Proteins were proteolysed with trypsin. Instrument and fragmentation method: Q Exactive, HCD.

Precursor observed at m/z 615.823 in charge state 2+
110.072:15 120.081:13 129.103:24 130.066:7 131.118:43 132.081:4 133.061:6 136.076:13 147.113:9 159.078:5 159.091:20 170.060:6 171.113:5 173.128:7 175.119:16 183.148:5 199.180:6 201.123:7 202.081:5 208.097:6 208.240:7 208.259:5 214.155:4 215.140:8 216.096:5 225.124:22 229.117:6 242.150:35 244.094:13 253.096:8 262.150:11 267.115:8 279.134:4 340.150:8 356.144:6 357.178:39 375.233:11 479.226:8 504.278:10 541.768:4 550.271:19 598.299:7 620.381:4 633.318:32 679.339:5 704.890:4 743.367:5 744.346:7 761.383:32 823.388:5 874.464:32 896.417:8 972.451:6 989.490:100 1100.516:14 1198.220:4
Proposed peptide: LQDLQEELSR
Assignment confidence: 0.99
Other candidates: none close
Formula: C51H87N15O20
Theoretical neutral mass: 1229.6252 Da
Share of listed intensity explained: 60%
Backbone bonds with an ion: 8 of 9
Taxon: Verticillium dahliae
Observed mass: 1229.631 Da
Order taken from the database: L1-Q2
Matched peaks:
110.072 15 unknown
120.081 13 unknown
129.103 24 unknown
130.066 7 unknown
131.118 43 unknown
132.081 4 unknown
133.061 6 unknown
136.076 13 unknown
147.113 9 unknown
159.078 5 unknown
159.091 20 unknown
170.060 6 unknown
171.113 5 unknown
173.128 7 int LS-CO
175.119 16 y(1)
183.148 5 unknown
199.180 6 unknown
201.123 7 int LS
202.081 5 unknown
208.097 6 unknown
208.240 7 unknown
208.259 5 unknown
214.155 4 a(2)
215.140 8 unknown
216.096 5 int QD-CO
225.124 22 b(2)-NH3
229.117 6 int DL
242.150 35 b(2)
244.094 13 int QD
253.096 8 unknown
262.150 11 y(2)
267.115 8 unknown
279.134 4 unknown
340.150 8 b(3)-NH3
356.144 6 unknown
357.178 39 b(3)
375.233 11 y(3)
479.226 8 unknown
504.278 10 y(4)
541.768 4 unknown
550.271 19 y(9)-H2O^2
598.299 7 unknown
620.381 4 unknown
633.318 32 y(5)
679.339 5 unknown
704.890 4 unknown
743.367 5 y(6)-H2O
744.346 7 y(6)-NH3
761.383 32 y(6)
823.388 5 unknown
874.464 32 y(7)
896.417 8 unknown
972.451 6 y(8)-NH3
989.490 100 y(8)
1100.516 14 y(9)-NH3
1198.220 4 unknown